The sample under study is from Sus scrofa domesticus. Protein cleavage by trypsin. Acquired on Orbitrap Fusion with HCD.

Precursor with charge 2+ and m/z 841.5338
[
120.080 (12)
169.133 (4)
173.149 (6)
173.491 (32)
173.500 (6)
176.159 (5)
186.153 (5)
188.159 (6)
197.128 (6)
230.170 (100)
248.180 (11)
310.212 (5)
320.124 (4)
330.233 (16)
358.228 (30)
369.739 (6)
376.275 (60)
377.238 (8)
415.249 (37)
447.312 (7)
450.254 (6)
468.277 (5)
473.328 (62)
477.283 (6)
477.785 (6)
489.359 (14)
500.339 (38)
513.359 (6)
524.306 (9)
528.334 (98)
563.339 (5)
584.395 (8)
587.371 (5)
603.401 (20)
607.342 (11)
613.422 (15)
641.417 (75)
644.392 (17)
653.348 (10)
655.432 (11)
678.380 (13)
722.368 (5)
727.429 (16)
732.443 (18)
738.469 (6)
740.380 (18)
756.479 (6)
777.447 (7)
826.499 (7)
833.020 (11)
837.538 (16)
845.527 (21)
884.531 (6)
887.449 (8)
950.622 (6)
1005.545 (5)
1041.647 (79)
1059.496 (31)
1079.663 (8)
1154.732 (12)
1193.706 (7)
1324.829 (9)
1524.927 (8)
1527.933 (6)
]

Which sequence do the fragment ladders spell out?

Since the precursor at m/z 841.5338 has charge 2+, its neutral mass is 1681.053 Da.

y ions read from the C-terminal end; the starting point is water plus a proton (19.018):
y1 376.275: +357.257 = K(+229.16)
y2 489.359: +113.084 = L/I
y3 603.401: +114.042 = N
y4 732.443: +129.042 = E
y5 845.527: +113.084 = L/I
y7 1041.647: +196.120 = maybe P + V; order not shown
y8 1154.732: +113.085 = L/I
y10 1324.829: +170.097 = maybe A + V, or G + L/I; order not shown
The gap from the last y ion to the whole peptide (MH+) is 357.23, which corresponds to Q with the terminal +229.16

The b series is read from the N-terminus and starts from a proton (1.007):
b1 358.228: +357.221 = Q with the terminal +229.16
b2 415.249: +57.021 = G
b3 528.334: +113.085 = L/I
b4 641.417: +113.083 = L/I
b5 738.469: +97.052 = P
b6 837.538: +99.069 = V
b7 950.622: +113.084 = L/I
b8 1079.663: +129.041 = E
b9 1193.706: +114.043 = N
Delta (MH+ - H2O - last b): 470.34 = maybe K(+229.16) + L/I; order not shown

The peptide comes out as (tmt)-QGLLPVLENLK(tmt), calculated mass 1681.054 Da. The ladders do not distinguish L from I.

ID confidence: 99%
Peak annotations:
m/z 169.133: int(PV-CO)
m/z 197.128: int(PV)
m/z 230.170: tag ion
m/z 310.212: int(LPV)
m/z 330.233: a(1)
m/z 358.228: b(1)
m/z 376.275: y(1)
m/z 415.249: b(2)
m/z 489.359: y(2)
m/z 500.339: a(3)
m/z 528.334: b(3)
m/z 603.401: y(3)
m/z 613.422: a(4)
m/z 641.417: b(4)
m/z 732.443: y(4)
m/z 738.469: b(5)
m/z 833.020: precursor-NH3 2+
m/z 837.538: b(6)
m/z 845.527: y(5)
m/z 950.622: b(7)
m/z 1041.647: y(7)
m/z 1079.663: b(8)
m/z 1154.732: y(8)
m/z 1193.706: b(9)
m/z 1324.829: y(10)